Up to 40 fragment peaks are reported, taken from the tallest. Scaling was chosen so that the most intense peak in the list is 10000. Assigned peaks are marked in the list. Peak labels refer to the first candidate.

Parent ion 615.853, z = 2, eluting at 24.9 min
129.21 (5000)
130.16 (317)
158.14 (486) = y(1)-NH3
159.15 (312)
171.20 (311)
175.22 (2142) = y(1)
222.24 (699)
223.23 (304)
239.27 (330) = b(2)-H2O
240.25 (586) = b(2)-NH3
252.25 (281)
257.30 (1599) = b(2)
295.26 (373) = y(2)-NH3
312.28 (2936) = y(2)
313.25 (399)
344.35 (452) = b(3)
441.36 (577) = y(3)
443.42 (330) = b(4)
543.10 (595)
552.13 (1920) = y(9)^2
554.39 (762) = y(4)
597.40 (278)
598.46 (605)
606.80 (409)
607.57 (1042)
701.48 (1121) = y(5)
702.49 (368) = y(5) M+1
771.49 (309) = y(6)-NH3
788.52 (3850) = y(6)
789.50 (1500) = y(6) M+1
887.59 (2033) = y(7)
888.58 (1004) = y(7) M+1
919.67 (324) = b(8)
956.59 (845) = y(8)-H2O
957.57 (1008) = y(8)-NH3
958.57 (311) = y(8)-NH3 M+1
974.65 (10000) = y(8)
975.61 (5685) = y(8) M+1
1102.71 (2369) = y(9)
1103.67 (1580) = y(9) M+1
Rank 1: KKSVSFLEHR, 99%
Modifications: none | Chemical formula: C55H91N17O15 | Calculated monoisotopic mass: 1229.6881 Da | Intensity explained: 81% | Bonds covered: 9 of 9 | Protein match: Acetyl-CoA carboxylase, putative (Tb08.10K10.720, Q57YR7) | Position in protein: 1193-1202 | Residues the ladder does not order: none

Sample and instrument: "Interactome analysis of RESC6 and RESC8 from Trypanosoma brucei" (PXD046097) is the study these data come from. Organism(s): Trypanosoma brucei. Sample conditions: strain: procyclic form 29-13; material: mitochondrial extract; extract: streptavidin pulldown of biotinylated proteins; genotype: RESC8-TurboID, RESC14 RNAi. Proteins were subjected to digestion with trypsin. Tandem mass spectra were obtained on Orbitrap Fusion Lumos by means of HCD fragmentation. Low-resolution MS/MS; allow 0.5 m/z on fragment masses.